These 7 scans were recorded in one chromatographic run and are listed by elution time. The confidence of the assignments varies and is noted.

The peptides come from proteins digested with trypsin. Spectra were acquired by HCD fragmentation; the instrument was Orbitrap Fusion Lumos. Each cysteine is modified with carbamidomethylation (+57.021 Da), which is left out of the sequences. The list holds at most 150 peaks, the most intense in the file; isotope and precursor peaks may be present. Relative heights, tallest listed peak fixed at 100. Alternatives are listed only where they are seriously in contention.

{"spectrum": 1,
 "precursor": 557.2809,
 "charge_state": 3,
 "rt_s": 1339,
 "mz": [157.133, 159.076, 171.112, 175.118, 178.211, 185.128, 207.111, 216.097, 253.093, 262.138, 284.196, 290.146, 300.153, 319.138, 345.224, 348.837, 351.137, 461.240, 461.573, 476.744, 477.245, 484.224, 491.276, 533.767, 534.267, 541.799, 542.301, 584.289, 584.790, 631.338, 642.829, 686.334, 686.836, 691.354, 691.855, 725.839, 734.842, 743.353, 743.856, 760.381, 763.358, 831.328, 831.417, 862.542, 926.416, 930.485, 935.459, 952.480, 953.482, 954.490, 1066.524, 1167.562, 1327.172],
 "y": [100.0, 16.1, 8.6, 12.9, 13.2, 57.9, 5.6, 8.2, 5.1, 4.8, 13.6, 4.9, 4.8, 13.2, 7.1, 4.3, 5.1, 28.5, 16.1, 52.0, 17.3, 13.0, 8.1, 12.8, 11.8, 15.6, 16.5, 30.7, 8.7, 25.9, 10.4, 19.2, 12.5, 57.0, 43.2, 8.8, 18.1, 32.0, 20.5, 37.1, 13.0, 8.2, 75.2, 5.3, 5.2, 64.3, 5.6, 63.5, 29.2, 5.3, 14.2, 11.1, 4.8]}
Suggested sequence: ALNGFTNPSTNSYKR 90%
Fragment assignments: 175.118 y1, 952.480 y8, 476.744 y8^2+, 1066.524 y9, 533.767 y9^2+, 1167.562 y10, 584.289 y10^2+, 686.334 y12^2+, 743.353 y13^2+, 185.128 b2, 935.459 y8-NH3, 734.842 y13-NH3^2+, 157.133 a2, 216.097 internal-TN, 319.138 internal-NGF, 477.245 y8^2+ M+1, 534.267 y9^2+ M+1, 584.790 y10^2+ M+1, 686.836 y12^2+ M+1, 743.856 y13^2+ M+1, 953.482 y8 M+1, 954.490 y8 M+2
Likely co-fragmented peptide: AIVAEVNEAAK/2 at m/z 557.81, with 284.196 b3, 631.338 y6, 760.381 y7, 831.417 y8, 930.485 y9

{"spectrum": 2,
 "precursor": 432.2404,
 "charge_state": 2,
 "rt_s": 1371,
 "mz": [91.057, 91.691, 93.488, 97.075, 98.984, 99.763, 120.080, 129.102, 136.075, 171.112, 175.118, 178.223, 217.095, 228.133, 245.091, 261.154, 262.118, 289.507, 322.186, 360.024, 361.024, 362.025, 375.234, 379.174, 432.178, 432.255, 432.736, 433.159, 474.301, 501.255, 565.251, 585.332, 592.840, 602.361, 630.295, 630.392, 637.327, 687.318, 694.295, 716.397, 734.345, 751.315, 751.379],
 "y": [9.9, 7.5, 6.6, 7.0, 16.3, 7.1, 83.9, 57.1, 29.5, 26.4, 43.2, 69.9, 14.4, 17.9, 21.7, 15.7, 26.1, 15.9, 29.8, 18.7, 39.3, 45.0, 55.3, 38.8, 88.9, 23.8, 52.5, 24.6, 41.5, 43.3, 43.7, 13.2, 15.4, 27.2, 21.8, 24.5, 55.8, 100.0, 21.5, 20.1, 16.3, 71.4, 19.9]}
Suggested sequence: FNQVSLR 98%
Fragment assignments: 175.118 y1, 375.234 y3, 474.301 y4, 602.361 y5, 716.397 y6, 262.118 b2, 585.332 y5-NH3, 245.091 b2-NH3, 120.080 F immonium

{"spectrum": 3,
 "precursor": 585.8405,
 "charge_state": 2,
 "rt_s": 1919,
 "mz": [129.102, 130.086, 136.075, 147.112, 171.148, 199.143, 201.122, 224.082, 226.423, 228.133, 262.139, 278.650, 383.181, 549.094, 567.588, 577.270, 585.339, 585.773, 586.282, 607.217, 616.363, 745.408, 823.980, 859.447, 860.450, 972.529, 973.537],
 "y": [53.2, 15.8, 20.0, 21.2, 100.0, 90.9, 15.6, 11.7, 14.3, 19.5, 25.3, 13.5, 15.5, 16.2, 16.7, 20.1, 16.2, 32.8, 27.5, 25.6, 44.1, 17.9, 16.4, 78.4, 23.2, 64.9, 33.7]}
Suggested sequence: VVINEGVELAK 99%
Fragment assignments: 147.112 y1, 616.363 y6, 745.408 y7, 859.447 y8, 972.529 y9, 199.143 b2, 129.102 y1-H2O, 130.086 y1-NH3, 201.122 y2-NH3, 171.148 a2, 228.133 internal-IN, 860.450 y8 M+1, 973.537 y9 M+1

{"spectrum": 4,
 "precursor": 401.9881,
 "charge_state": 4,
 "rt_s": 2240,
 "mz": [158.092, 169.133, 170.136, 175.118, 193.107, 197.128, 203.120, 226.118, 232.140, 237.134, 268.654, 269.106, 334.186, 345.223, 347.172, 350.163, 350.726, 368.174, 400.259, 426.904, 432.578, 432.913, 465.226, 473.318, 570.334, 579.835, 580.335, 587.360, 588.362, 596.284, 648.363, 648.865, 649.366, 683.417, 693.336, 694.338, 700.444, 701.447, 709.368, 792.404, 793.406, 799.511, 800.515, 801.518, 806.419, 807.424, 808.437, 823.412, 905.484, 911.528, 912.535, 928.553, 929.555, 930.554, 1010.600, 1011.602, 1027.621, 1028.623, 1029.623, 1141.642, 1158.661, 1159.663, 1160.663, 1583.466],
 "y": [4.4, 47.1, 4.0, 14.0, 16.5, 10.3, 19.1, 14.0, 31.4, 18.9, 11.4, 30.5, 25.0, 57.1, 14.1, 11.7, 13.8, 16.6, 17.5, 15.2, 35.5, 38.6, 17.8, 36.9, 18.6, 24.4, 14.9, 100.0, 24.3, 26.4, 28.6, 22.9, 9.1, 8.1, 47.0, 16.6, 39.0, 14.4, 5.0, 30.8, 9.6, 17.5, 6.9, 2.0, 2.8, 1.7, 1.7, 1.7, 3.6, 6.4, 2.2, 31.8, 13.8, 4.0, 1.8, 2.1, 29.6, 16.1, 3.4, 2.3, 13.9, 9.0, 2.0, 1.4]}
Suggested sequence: RQEHAALVEVILAR 75%; another sequence or form 25%
Fragment assignments: 175.118 y1, 700.444 y6, 350.726 y6^2+, 799.511 y7, 400.259 y7^2+, 693.336 b6, 347.172 b6^2+, 806.419 b7, 905.484 b8, 158.092 y1-NH3, 683.417 y6-NH3, 587.360 y11-H2O^2+, 694.338 b6 M+1, 701.447 y6 M+1, 800.515 y7 M+1, 801.518 y7 M+2, 807.424 b7 M+1

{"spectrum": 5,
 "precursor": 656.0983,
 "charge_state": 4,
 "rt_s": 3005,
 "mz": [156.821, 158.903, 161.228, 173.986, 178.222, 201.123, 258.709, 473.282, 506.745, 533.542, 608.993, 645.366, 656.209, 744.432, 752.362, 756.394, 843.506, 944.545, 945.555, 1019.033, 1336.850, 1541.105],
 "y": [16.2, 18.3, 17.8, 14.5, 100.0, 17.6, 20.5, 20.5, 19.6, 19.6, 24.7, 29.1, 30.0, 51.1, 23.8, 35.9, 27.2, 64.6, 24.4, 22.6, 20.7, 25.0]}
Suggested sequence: VGTVIDPDMRDELHVTVVATGLGAR 90%
Fragment assignments: 473.282 y5, 645.366 y7, 744.432 y8, 843.506 y9, 944.545 y10, 608.993 y17^3+, 1019.033 y19^2+, 201.123 internal-TV, 945.555 y10 M+1

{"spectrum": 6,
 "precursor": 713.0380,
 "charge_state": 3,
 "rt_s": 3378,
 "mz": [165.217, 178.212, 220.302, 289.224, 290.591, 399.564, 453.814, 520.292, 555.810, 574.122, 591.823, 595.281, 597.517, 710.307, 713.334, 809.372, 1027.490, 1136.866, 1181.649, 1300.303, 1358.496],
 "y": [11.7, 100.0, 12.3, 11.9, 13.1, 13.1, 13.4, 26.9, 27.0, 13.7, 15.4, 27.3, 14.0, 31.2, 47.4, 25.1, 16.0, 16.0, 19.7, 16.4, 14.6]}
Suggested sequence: ITRIEPSLEAAFVDFGSER 90%
Fragment assignments: 595.281 y5, 710.307 y6, 809.372 y7, 1027.490 y9, 520.292 b9^2+, 555.810 b10^2+, 1181.649 b11

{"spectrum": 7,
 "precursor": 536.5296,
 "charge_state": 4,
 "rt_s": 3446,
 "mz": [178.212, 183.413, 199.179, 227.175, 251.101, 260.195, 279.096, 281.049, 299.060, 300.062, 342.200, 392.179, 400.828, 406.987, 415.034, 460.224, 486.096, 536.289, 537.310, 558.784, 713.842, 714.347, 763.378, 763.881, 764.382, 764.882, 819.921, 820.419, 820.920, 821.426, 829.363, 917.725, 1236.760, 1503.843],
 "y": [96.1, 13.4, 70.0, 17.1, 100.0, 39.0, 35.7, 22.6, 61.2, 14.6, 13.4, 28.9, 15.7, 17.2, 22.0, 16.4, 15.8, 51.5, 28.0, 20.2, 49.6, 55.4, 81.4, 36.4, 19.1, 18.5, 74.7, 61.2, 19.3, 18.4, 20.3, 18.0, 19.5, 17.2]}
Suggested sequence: LIDYLVDEFKKESGMDLK 90%
Fragment assignments: 260.195 y2, 713.842 y12^2+, 763.378 y13^2+, 819.921 y14^2+, 227.175 b2, 342.200 b3, 199.179 a2, 392.179 internal-IDY, 714.347 y12^2+ M+1, 763.881 y13^2+ M+1, 764.382 y13^2+ M+2, 764.882 y13^2+ M+3, 820.419 y14^2+ M+1, 820.920 y14^2+ M+2, 821.426 y14^2+ M+3